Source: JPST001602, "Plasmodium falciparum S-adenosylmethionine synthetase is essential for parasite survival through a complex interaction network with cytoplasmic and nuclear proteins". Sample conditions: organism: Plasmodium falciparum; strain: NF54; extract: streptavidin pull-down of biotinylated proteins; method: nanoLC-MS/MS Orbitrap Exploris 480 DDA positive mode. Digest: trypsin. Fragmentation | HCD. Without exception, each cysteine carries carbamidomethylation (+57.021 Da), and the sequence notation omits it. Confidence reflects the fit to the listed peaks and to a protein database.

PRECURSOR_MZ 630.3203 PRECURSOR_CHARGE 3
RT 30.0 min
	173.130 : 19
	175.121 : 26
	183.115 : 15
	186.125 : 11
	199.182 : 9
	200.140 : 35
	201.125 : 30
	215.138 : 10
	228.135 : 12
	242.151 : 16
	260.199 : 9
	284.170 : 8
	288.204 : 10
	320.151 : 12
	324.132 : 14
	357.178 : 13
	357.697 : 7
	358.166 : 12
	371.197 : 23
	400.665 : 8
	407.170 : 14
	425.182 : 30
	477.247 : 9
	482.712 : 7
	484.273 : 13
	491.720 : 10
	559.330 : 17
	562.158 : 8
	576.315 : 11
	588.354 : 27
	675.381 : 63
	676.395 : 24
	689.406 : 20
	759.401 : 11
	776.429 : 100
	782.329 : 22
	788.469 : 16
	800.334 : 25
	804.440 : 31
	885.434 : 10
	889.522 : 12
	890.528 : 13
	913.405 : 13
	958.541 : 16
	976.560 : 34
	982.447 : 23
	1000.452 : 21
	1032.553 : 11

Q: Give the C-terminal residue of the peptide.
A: That is arginine (R).

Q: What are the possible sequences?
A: EGHTPYDISLTSSNVLR (confidence 99%)

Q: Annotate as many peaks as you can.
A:
mz,ion
175.12,y1
288.20,y2
588.35,y5
675.38,y6
776.43,y7
889.52,y8
976.56,y9
324.13,b3
425.18,b4
800.33,b7
400.67,b7++
913.41,b8
1000.45,b9
759.40,y7-NH3
958.54,y9-H2O
407.17,b4-H2O
782.33,b7-H2O
982.45,b9-H2O
491.72,b9-H2O++
173.13,internal-IS-CO
183.12,internal-IS-H2O
201.13,internal-IS
890.53,y8 isotope

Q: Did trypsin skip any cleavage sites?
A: There are none.

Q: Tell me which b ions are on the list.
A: b3, b4, b7, b8 and b9.